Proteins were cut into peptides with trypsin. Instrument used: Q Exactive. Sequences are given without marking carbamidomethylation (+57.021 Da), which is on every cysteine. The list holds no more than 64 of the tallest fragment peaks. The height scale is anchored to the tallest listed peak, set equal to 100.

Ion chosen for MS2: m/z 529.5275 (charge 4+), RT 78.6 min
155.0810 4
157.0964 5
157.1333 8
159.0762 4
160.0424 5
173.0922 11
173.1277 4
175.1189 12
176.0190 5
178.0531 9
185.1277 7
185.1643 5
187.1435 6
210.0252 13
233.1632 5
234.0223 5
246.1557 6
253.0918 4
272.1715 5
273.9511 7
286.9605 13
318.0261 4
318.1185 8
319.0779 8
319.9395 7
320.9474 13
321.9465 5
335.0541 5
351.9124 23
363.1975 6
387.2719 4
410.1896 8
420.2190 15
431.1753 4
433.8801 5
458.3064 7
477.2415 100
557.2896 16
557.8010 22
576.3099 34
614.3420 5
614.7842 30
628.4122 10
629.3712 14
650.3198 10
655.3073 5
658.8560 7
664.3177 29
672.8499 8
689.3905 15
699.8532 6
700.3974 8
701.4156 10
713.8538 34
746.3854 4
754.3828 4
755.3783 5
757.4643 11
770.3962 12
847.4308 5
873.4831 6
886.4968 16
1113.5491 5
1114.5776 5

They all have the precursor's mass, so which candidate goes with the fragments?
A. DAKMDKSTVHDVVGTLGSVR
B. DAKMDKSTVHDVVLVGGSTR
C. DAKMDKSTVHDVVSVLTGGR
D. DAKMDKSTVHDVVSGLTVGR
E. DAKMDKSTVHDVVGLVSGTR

B
The number of matched b and y ions is 8 for A, 11 for B, 8 for C, 8 for D and 9 for E.

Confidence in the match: near certain
Interpreted peaks: 157.0964 VG internal; 159.0762 a2; 175.1189 y1; 253.0918 HD internal; 363.1975 y3; 410.1896 b11^3+; 420.2190 y4; 477.2415 y5; 576.3099 y6; 614.7842 b11^2+; 655.3073 b12-H2O^2+; 664.3177 b12^2+; 689.3905 y7; 713.8538 b13^2+; 770.3962 b14^2+